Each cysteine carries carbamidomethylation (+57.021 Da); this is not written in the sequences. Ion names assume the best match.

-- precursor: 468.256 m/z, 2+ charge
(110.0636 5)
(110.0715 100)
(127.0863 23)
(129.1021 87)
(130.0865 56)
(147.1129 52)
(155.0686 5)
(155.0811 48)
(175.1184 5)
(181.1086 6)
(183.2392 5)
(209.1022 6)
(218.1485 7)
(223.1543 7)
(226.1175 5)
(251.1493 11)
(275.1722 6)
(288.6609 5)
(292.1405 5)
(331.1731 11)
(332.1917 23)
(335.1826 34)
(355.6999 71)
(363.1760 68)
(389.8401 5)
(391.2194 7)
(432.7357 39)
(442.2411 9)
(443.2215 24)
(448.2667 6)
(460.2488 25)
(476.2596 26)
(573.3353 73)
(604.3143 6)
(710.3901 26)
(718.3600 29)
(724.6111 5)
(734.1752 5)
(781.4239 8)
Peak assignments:
147.1129 y1 +K
218.1485 y2 +A
275.1722 y3 +G
332.1917 y4 +G
460.2488 y5 +Q
573.3353 y6 +L
710.3901 y7 +H
355.6999 y7++
781.4239 y8 +A
391.2194 y8++
155.0811 b2 +[Delta:H(2)C(2)]-AG
226.1175 b3 +A
363.1760 b4 +H
476.2596 b5 +L
604.3143 b6 +Q
331.1731 b7++ +G
718.3600 b8 +G
129.1021 y1-H2O
130.0865 y1-NH3
443.2215 y5-NH3
127.0863 a2
335.1826 a4
448.2667 a5
181.1086 internal AH-CO
209.1022 internal AH
223.1543 internal HL-CO
251.1493 internal HL
110.0715 immonium H
Candidate peptides:
* [Delta:H(2)C(2)]-AGAHLQGGAK	likely

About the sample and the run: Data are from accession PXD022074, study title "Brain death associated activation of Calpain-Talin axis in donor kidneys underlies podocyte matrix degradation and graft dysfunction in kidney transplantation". Biological source: Homo sapiens. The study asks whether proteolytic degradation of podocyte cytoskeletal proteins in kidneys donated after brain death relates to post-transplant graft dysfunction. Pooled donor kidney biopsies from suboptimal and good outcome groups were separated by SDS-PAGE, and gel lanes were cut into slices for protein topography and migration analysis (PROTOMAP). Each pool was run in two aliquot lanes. Sample conditions: run type: fraction series; material: kidney cortex biopsy, pooled; fraction: gel slice 16. Proteolytic enzyme: trypsin. MS/MS acquired on Q Exactive HF.